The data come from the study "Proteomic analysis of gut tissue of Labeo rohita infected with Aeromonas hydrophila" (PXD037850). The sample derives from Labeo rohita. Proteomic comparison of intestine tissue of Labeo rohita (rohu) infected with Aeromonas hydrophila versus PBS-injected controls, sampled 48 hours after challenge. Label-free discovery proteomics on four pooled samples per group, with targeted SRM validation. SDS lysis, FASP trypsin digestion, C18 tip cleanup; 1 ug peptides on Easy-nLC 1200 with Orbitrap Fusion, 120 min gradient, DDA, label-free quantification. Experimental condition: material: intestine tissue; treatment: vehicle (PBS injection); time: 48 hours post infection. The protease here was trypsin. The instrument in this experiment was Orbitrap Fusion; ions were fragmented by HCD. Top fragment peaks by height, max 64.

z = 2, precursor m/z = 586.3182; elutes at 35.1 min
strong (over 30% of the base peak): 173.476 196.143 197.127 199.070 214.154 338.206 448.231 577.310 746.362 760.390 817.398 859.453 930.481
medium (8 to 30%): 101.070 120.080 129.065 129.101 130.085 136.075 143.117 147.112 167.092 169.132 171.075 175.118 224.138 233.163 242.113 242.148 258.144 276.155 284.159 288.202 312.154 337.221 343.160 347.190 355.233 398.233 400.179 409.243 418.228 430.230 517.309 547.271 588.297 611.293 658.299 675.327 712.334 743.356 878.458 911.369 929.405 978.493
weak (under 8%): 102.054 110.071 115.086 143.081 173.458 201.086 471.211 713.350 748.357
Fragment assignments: 147.112 [y1 +K], 276.155 [y2 +E], 347.190 [y3 +A], 418.228 [y4 +A], 547.271 [y5 +E], 675.327 [y6 +Q], 746.362 [y7 +A], 817.398 [y8 +A], 930.481 [y9 +L], 242.148 [b2 +QI], 355.233 [b3 +L], 129.101 [y1-H2O], 130.085 [y1-NH3], 258.144 [y2-H2O], 658.299 [y6-NH3], 224.138 [b2-H2O], 337.221 [b3-H2O], 338.206 [b3-NH3], 409.243 [b4-NH3], 878.458 [b9-H2O], 101.070 [a1], 214.154 [a2], 577.310 [prec-H2O++], 115.086 [int AA-CO], 143.081 [int AA], 201.086 [int EA], 400.179 [int AAQE], 102.054 [E immonium]
Suggested sequence: QILAAQEAAEK [very strong, 99%]
Modifications: none; Molecular formula: C50H86N14O18; Monoisotopic mass: 1170.6245 Da; Intensity explained: 53%; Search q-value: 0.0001; Observed mass: 1170.622 Da; Order taken from the database: Q1-I2